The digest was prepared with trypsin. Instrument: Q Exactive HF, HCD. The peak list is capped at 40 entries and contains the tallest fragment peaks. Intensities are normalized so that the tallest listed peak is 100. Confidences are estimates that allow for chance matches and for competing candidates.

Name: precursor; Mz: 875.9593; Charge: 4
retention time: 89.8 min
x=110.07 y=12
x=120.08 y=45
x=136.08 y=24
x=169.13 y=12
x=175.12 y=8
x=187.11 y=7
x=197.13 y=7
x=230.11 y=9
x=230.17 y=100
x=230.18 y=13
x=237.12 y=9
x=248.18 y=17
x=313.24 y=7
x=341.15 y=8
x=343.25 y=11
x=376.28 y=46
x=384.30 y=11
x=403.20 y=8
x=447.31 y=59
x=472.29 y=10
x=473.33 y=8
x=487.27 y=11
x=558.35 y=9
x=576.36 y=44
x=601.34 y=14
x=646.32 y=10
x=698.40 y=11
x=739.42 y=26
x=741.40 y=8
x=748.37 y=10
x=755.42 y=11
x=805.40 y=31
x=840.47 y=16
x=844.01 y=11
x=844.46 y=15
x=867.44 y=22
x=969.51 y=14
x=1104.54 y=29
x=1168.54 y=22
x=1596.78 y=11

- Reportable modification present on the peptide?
  Yes. Reportable: a TMT 6/10/11-plex tag on the N-terminus, oxidation on M4, a TMT 6/10/11-plex tag on K14 and a TMT 6/10/11-plex tag on K25.

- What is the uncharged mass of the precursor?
  By the relation M = (m/z − 1.00728) × 4, M is 3499.808 Da.

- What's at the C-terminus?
  Lysine (K).

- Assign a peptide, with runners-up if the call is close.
  (tmt)-LEEM(ox)GFTDVGPENK(tmt)PVSVQETYEAK(tmt)
Estimated probability: 0.99
Other contenders: none in contention

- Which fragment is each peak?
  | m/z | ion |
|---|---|
| 230.17 | tag ion |
| 447.31 | y2 |
| 376.28 | y1 |
| 120.08 | F immonium |
| 576.36 | y3 |
| 805.40 | b5 |
| 1104.54 | b8-CH4SO |
| 739.42 | y4 |
| 136.08 | Y immonium |
| 1168.54 | b8 |
| 840.47 | y5 |
| 601.34 | b3 |
| 969.51 | y6 |
| 169.13 | int(PV-CO) |
| 698.40 | int(PENK(tmt)) |
| 343.25 | b1 |
| 472.29 | b2 |
| 748.37 | b4 |
| 558.35 | y3-H2O |
| 341.15 | int(PEN) |
| 741.40 | b5-CH4SO |
| 197.13 | int(PV) |
| 187.11 | int(VS) |

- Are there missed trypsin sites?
  Missed sites: 0.

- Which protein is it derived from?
  Septin-10 (SEPTIN10, Q9P0V9), residues 327 to 351.

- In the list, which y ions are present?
  y1, y2, y3, y4, y5 and y6.

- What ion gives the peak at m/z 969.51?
  Identity of m/z 969.51: y6 - the last 6 residues (ETYEAK), charge 1+.